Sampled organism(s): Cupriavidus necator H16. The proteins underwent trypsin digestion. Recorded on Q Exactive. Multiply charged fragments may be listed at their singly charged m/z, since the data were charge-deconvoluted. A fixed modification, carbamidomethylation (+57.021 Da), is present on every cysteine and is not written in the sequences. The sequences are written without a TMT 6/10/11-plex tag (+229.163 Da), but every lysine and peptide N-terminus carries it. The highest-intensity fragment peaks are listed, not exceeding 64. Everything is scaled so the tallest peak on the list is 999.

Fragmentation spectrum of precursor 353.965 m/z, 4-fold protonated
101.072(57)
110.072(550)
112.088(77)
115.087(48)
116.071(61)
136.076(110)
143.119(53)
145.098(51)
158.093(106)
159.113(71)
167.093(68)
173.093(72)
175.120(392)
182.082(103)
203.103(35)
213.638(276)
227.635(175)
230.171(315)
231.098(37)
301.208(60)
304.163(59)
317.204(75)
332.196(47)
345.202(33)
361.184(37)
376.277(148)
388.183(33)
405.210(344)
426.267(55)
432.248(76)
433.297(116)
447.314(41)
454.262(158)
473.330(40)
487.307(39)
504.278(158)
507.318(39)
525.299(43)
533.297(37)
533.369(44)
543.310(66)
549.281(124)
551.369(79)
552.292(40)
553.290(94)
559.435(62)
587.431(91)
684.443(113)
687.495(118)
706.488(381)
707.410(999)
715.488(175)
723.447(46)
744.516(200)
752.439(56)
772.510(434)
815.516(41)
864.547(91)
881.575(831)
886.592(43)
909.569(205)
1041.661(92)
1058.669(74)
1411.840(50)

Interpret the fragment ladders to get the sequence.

The 4+ precursor ion, m/z 353.965, has neutral mass 1411.831 Da.

y series | from C-terminus | start H2O + H+ (19.018):
y1 175.120: +156.102 = R
y2 304.163: +129.043 = E
y3 405.210: +101.047 = T
y4 504.278: +99.068 = V
Interval from the last y ion to the full peptide (MH+): 908.56 = a gap of unknown composition

b series, N-terminal end first, starting from the mass of a proton (1.007):
b1 587.431: +586.424 = K(+229.16) with the terminal +229.16
b2 715.488: +128.057 = Q
b3 772.510: +57.022 = G
b4 909.569: +137.059 = H

So the match is KQGHVTER, and its mass works out to 1411.830 Da.

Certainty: near certain
Fragment annotation: 175.120 [y1]; 304.163 [y2]; 405.210 [y3]; 504.278 [y4]; 587.431 [b1]; 715.488 [b2]; 772.510 [b3]; 909.569 [b4]; 158.093 [y1-NH3]; 388.183 [y3-NH3]; 559.435 [a1]; 687.495 [a2]; 744.516 [a3]; 881.575 [a4]; 101.072 [imm Q]; 110.072 [imm H]; 112.088 [imm R-NH3]; 230.171 [intact tag]